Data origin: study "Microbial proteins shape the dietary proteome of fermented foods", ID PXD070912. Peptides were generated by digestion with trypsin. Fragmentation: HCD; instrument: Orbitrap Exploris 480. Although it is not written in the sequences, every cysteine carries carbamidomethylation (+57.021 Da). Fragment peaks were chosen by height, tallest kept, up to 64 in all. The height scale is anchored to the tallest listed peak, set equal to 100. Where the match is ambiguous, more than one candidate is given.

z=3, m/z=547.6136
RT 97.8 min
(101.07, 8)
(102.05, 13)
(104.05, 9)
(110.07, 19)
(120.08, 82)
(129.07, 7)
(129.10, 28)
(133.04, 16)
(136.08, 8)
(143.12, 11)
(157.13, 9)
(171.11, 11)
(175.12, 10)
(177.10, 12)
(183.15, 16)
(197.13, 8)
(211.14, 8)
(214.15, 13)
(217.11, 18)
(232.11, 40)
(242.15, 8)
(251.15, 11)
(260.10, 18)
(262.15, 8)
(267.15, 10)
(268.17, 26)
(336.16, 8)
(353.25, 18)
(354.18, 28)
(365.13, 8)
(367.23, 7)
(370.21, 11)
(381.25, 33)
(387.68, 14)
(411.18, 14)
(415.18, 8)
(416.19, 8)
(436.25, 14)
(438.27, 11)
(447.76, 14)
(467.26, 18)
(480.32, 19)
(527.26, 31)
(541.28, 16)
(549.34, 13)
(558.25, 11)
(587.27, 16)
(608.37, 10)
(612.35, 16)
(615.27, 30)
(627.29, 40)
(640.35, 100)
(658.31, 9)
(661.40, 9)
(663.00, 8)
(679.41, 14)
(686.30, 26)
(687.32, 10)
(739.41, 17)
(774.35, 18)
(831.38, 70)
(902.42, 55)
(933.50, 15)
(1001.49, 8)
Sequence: CVPIGLVAGFCIHPT
Assignment confidence: confident, 99%
Could also be: nothing close
Mods: only the fixed ones
Molecular formula: C74H117N19O19S2
Monoisotopic mass: 1639.8215 Da
Matched intensity: 68%
Bond coverage: 10 of 14
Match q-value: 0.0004
Measured neutral mass: 1639.819 Da
Residues the ladder does not order: C1-V2, P3-G5, P14-T15
What each peak is:
  217.11 y2 +PT
  354.18 y3 +H
  467.26 y4 +I
  627.29 y5 +C
  774.35 y6 +F
  387.68 y6²⁺
  831.38 y7 +G
  416.19 y7²⁺
  902.42 y8 +A
  1001.49 y9 +V
  260.10 b2 +CV
  527.26 b5 +PIG
  640.35 b6 +L
  739.41 b7 +V
  102.05 y1-H2O
  336.16 y3-H2O
  133.04 a1
  232.11 a2
  612.35 a6
  101.07 int AG-CO
  129.07 int AG
  143.12 int IG-CO
  171.11 int IG
  183.15 int PI-CO
  197.13 int VP
  211.14 int PI
  251.15 int IH
  268.17 int PIG
  365.13 int GFC
  367.23 int VPIG
  381.25 int PIGL
  411.18 int CIH
  558.25 int FCIH
  110.07 imm(H)
  120.08 imm(F)